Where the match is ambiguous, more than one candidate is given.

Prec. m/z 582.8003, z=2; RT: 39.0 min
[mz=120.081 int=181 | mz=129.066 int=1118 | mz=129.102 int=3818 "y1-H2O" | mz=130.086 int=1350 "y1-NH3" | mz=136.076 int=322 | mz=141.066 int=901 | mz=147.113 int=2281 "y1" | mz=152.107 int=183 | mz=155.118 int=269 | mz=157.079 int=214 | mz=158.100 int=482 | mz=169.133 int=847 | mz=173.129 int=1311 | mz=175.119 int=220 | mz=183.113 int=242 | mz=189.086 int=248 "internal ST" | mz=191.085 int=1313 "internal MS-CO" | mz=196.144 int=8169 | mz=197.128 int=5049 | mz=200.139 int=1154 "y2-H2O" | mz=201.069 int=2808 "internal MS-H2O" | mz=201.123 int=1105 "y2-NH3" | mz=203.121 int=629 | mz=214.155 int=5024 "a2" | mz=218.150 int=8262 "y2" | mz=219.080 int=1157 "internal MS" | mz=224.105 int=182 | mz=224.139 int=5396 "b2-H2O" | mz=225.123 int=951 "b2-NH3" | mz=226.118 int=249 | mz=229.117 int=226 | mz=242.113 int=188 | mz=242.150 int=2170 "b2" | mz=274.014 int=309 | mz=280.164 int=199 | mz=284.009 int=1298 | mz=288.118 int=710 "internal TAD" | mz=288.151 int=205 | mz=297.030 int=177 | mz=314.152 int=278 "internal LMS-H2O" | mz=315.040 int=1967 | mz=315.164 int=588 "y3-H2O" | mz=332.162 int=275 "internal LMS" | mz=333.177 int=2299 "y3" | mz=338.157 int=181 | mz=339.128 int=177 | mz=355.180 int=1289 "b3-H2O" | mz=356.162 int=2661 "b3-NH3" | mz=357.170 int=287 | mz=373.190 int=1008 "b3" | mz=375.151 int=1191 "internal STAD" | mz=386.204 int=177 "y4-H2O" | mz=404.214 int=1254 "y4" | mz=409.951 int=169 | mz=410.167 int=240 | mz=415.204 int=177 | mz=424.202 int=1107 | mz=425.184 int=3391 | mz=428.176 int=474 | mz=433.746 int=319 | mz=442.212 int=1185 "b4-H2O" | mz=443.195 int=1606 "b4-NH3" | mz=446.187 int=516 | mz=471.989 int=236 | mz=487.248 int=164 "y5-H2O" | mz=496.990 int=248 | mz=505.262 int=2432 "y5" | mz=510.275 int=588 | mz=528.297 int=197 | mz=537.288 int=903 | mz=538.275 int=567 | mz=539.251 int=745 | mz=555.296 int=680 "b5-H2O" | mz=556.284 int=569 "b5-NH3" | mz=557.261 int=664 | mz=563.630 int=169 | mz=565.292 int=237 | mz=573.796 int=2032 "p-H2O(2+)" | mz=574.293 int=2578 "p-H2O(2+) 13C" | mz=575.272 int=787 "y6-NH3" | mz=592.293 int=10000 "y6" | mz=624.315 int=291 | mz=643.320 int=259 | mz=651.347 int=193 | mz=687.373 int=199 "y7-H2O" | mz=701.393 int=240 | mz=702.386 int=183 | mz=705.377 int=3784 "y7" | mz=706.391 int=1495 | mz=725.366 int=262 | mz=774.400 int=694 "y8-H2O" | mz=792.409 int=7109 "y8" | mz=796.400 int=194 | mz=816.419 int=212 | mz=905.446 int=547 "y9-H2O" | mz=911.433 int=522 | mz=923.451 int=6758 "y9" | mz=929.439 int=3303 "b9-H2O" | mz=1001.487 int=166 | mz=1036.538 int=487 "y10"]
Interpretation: QLMSLSTADAK
Match probability: 99%
Alternative assignments: -
PTMs: none | Mass error: +0.4 ppm | Matched intensity: 70% | From protein: Phytanoyl-CoA hydroxylase-interacting protein (PHYHIP, Q92561) | Protein's organism: Homo sapiens

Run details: Species: Homo sapiens. MS2 fragmentation method: HCD.